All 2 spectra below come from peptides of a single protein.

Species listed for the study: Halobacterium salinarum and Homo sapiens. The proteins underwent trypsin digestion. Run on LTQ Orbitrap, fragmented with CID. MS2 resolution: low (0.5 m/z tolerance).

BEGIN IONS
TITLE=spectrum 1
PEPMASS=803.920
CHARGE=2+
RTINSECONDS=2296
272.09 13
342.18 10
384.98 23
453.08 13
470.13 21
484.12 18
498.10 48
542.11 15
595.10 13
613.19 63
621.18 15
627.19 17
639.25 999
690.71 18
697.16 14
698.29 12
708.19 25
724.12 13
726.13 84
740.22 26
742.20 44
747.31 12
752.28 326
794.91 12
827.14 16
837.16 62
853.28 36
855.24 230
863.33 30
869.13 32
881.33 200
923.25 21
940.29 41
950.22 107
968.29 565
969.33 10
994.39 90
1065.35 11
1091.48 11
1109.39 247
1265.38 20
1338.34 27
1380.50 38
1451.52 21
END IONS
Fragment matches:
| m/z | ion |
|---|---|
| 542.11 | y5 |
| 639.25 | y6 |
| 752.28 | y7 |
| 881.33 | y8 |
| 994.39 | y9 |
| 1109.39 | y10 |
| 1265.38 | y12 |
| 1380.50 | y13 |
| 498.10 | b5 |
| 613.19 | b6 |
| 726.13 | b7 |
| 855.24 | b8 |
| 968.29 | b9 |
| 1451.52 | b14 |
| 863.33 | y8-H2O |
| 595.10 | b6-H2O |
| 708.19 | b7-H2O |
| 837.16 | b8-H2O |
| 950.22 | b9-H2O |
| 470.13 | a5 |
| 940.29 | a9 |
| 969.33 | b9+i |
Hits:
* ILDGVDLEIPSGEIH [99%]

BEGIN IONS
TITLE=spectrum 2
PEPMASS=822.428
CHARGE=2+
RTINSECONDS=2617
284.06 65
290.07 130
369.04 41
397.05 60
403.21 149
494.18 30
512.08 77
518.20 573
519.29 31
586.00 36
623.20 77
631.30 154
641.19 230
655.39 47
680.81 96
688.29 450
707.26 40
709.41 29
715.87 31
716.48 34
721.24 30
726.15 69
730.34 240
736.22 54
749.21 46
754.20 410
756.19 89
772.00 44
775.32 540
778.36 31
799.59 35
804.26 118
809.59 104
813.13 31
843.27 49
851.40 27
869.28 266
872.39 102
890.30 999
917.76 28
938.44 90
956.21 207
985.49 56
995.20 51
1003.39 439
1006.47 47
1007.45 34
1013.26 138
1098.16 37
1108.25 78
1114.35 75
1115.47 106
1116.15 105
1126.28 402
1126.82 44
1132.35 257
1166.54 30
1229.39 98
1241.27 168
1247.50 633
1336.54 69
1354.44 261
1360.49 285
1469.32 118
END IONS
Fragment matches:
| m/z | ion |
|---|---|
| 290.07 | y2 |
| 403.21 | y3 |
| 518.20 | y4 |
| 631.30 | y5 |
| 688.29 | y6 |
| 775.32 | y7 |
| 890.30 | y8 |
| 1003.39 | y9 |
| 1132.35 | y10 |
| 1247.50 | y11 |
| 1360.49 | y12 |
| 680.81 | y12²⁺ |
| 730.34 | y13²⁺ |
| 284.06 | b3 |
| 397.05 | b4 |
| 512.08 | b5 |
| 641.19 | b6 |
| 754.20 | b7 |
| 869.28 | b8 |
| 956.21 | b9 |
| 1013.26 | b10 |
| 1126.28 | b11 |
| 1241.27 | b12 |
| 1354.44 | b13 |
| 872.39 | y8-H2O |
| 1114.35 | y10-H2O |
| 1115.47 | y10-NH3 |
| 1229.39 | y11-H2O |
| 494.18 | b5-H2O |
| 623.20 | b6-H2O |
| 736.22 | b7-H2O |
| 851.40 | b8-H2O |
| 938.44 | b9-H2O |
| 995.20 | b10-H2O |
| 1336.54 | b13-H2O |
| 369.04 | a4 |
| 519.29 | y4+i |
Hits:
* IAVLDEIDSGLDIDR [99%]

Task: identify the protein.
ABC transporter, ATP-binding protein (yurY, Q9HRV7, Halobacterium salinarum).

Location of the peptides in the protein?
ILDGVDLEIPSGEIH (21-35), IAVLDEIDSGLDIDR (221-235).

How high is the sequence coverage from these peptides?
They cover 30 of 308 residues (10%).